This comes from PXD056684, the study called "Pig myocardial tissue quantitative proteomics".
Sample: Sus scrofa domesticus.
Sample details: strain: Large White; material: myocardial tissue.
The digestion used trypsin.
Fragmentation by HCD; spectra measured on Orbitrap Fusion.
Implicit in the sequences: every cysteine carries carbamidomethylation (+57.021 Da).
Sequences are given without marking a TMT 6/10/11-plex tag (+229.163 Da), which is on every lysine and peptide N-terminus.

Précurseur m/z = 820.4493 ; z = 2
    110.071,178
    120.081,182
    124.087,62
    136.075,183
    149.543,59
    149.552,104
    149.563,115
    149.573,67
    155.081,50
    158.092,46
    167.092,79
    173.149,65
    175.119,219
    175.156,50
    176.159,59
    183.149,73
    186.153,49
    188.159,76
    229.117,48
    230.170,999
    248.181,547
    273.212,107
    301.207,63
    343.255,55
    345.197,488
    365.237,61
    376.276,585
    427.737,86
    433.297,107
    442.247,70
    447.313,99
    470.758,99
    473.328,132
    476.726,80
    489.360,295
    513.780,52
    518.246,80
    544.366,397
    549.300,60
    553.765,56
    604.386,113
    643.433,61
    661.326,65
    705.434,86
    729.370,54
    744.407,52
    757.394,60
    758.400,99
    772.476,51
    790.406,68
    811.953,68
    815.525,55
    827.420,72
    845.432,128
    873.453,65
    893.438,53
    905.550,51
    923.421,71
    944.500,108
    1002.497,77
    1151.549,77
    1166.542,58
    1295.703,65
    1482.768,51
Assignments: 376.276 = y1; 489.360 = y2; 604.386 = y3; 705.434 = y4; 905.550 = y6; 1295.703 = y9; 345.197 = b1; 1151.549 = b8; 120.081 = imm F; 230.170 = cleaved tag
Candidate sequences:
#1 N[Deamidated]NEFTVTDLK | 99%
PTMs: deamidation on N1; Formula: C67[13C]8H120N14[15N]2O24; Matched intensity: 37%; Bonds covered: 6 of 9; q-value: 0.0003; Neutral mass: 1638.884 Da